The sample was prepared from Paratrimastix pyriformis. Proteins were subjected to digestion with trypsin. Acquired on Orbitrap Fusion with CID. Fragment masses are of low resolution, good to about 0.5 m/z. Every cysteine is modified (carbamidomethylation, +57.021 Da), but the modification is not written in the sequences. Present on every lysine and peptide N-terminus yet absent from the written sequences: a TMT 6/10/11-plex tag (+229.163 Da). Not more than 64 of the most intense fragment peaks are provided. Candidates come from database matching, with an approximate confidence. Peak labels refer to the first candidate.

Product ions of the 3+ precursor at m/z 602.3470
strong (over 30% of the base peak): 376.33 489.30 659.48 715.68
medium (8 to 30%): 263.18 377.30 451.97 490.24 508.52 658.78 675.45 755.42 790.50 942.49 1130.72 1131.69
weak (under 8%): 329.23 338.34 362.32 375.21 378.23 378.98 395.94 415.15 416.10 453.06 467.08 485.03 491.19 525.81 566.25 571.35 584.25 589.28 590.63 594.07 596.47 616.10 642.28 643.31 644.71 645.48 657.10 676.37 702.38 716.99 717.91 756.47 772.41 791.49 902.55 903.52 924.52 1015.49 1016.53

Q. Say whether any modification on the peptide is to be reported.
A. The answer is no.

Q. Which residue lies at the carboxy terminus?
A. That is lysine (K).

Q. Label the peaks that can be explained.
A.
  376.33 y1
  377.30 y1 isotope
  451.97 b6 2+
  489.30 y2
  490.24 y2 isotope
  508.52 b7 2+
  571.35 b3
  642.28 b4
  643.31 b4 isotope
  658.78 b9 2+
  675.45 y3
  676.37 y3 isotope
  715.68 b10 2+
  755.42 b5
  756.47 b5 isotope
  790.50 y4
  791.49 y4 isotope
  902.55 b6
  1130.72 b8
  1131.69 b8 isotope

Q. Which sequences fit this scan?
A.
1) DPEALFLDWLK	99%

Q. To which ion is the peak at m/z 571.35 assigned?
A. Assignment for m/z 571.35: b3, i.e. the first 3 residues (DPE), charge 1+.

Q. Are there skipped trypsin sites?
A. Count: 0.